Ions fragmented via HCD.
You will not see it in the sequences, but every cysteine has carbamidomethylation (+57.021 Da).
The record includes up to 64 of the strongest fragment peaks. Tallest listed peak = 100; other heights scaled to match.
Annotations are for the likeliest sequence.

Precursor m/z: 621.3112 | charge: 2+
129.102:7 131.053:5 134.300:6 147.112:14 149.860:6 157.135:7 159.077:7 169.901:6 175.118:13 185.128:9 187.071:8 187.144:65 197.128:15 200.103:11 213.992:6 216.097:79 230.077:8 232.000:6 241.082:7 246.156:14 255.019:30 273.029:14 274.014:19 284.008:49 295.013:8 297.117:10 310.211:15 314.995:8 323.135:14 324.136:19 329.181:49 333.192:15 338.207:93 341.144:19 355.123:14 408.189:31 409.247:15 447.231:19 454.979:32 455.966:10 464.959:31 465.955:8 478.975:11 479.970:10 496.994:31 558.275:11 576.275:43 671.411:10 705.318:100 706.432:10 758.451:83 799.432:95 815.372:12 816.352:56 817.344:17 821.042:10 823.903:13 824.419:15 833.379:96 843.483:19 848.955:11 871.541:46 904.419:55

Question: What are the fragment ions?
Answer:
y1: 147.11
y2: 333.19
y3: 447.23
y4: 576.28
y5: 705.32
y6: 833.38
y7: 904.42
b3: 338.21
b4: 409.25
y1-H2O: 129.10
y4-H2O: 558.28
y6-H2O: 815.37
y6-NH3: 816.35
y6-H2O++: 408.19
a2: 197.13
a3: 310.21

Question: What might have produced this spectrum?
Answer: (-17.03)-QILAQEENWK
Certainty: 0.99

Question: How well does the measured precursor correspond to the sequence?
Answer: Expected m/z 621.3117; deviation -0.8 ppm.

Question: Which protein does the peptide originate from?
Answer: StAR-related lipid transfer protein 3 (STARD3, Q14849), residues 251 to 260.

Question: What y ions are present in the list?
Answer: y1, y2, y3, y4, y5, y6 and y7.